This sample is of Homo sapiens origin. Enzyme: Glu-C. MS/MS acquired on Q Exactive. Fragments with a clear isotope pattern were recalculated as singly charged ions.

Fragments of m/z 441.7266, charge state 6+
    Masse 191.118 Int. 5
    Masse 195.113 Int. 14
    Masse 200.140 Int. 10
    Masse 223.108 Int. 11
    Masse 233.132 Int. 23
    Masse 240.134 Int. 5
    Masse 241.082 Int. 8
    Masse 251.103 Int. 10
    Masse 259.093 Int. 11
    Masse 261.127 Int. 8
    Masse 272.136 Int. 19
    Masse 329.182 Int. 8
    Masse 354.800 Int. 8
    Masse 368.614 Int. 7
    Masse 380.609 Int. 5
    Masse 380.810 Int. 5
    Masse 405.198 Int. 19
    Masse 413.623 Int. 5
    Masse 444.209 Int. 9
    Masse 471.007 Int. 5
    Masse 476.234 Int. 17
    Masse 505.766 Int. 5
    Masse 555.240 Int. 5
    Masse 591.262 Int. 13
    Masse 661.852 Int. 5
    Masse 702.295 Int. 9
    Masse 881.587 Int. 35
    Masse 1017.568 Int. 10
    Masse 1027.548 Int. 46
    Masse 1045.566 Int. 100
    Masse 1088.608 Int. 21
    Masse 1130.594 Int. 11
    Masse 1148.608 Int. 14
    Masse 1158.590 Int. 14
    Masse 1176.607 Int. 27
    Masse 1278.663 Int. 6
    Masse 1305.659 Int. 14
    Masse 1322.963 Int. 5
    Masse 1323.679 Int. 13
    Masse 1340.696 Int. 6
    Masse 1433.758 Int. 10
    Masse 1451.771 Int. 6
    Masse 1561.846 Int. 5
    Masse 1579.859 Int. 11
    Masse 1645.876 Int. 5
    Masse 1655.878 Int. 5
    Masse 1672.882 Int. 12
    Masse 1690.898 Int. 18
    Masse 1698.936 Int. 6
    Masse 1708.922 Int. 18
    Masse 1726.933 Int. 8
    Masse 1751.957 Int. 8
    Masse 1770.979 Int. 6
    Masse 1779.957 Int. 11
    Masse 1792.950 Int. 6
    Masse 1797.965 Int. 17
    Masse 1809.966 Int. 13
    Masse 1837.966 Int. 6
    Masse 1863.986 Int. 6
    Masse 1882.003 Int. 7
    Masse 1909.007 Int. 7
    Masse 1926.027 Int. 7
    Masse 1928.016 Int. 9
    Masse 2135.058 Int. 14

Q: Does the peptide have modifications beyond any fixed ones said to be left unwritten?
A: None to report.

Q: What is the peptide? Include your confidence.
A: RDRRIYANMFKKFAEQDAKEE
Certainty: firm

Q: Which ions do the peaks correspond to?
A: {"int(AK)": 200.140, "y2-18": 259.093, "b2": 272.136, "int(AKE)": 329.182, "y3": 405.198, "int(DAKE)": 444.209, "y4": 476.234, "y5": 591.262, "y6-17": 702.295, "a8": 1017.568, "b8-18": 1027.548, "b8": 1045.566, "a9": 1148.608, "b9-18": 1158.590, "b9": 1176.607, "b10-18": 1305.659, "b10": 1323.679, "b11-18": 1433.758, "b11": 1451.771, "b12-18": 1561.846, "b12": 1579.859, "a13": 1698.936, "b13-18": 1708.922, "b13": 1726.933, "b14-18": 1779.957, "b14": 1797.965, "b15-18": 1909.007}

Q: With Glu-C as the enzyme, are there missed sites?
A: It contains 2, located after E15 and E20.

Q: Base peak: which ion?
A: The identity of the m/z 1045.566 peak is b8: the first 8 residues (RDRRIYAN), charge 1+.